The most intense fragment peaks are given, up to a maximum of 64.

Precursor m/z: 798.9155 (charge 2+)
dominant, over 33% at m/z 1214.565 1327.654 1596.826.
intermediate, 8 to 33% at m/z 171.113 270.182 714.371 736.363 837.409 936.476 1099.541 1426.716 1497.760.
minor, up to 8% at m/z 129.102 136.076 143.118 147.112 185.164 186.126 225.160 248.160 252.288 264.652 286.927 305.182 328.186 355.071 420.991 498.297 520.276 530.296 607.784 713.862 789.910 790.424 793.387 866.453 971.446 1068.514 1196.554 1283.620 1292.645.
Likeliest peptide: unknown
Precursor neutral mass: 1595.816 Da

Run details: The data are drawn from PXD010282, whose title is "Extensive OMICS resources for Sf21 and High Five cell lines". Species listed for the study: Spodoptera frugiperda and Trichoplusia ni. Experimental condition: strain: High Five; material: cells; extract: tryptic peptides, high pH reversed-phase prefractionated; method: MaxQuant Andromeda peak list, HCD FTMS. The protease here was trypsin. Fragment m/z values are singly charged equivalents where a charge could be assigned, and as recorded otherwise.